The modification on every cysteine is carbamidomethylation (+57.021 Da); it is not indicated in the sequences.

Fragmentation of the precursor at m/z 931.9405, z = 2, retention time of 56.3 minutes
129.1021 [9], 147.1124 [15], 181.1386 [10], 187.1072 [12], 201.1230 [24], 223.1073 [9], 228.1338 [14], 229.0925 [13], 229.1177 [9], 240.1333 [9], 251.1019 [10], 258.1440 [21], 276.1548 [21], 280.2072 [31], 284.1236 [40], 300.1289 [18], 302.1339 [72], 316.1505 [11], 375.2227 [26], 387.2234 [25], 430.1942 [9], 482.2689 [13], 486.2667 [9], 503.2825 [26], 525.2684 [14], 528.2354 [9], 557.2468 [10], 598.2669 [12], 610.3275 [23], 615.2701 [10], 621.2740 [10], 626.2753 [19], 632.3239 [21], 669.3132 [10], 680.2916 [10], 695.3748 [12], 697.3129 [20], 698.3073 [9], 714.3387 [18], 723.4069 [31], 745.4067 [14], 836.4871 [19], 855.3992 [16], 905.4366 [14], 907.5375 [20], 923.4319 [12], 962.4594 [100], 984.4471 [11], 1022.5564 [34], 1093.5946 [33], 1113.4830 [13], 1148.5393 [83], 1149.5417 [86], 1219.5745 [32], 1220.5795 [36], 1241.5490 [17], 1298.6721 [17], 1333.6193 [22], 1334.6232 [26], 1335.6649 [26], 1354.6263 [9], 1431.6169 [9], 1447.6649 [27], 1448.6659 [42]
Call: VSDINNAWGCLEQVEK picked at isotope +1 [fairly confident, 90%]
Molecular formula: C79H124N22O28S | Monoisotopic mass: 1860.8676 Da | Observed mass: 1861.866 Da (M+1 peak)
Annotation: y1-H2O (129.1021) | y1 (147.1124) | b2 (187.1072) | internal-DI-CO (201.1230) | internal-IN (228.1338) | internal-NN (229.0925) | internal-DI (229.1177) | y2-H2O (258.1440) | y2 (276.1548) | b3-H2O (284.1236) | internal-NNA (300.1289) | b3 (302.1339) | internal-SDI (316.1505) | y3 (375.2227) | internal-SDIN (430.1942) | y4 (503.2825) | b6-NH3 (626.2753) | y5 (632.3239) | b7-NH3 (697.3129) | b7 (714.3387) | y6 (745.4067) | y7 (905.4366) | y8 (962.4594) | y9 (1148.5393) | y9+i (1149.5417) | y10 (1219.5745) | y10+i (1220.5795) | y11 (1333.6193) | y11+i (1334.6232) | y12 (1447.6649) | y12+i (1448.6659)

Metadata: Species: Homo sapiens. Sample conditions: strain: HCA2-hTert; material: primary fibroblasts; genotype: ATG5 knockout; treatment: heavy SILAC labeling (13C6 Arg, 13C6 Lys); time: 4 days of labeling; medium: SILAC MEM with 15% dialyzed FBS; setting: confluent quiescent culture; fraction: 3. How were the ions fragmented? By HCD.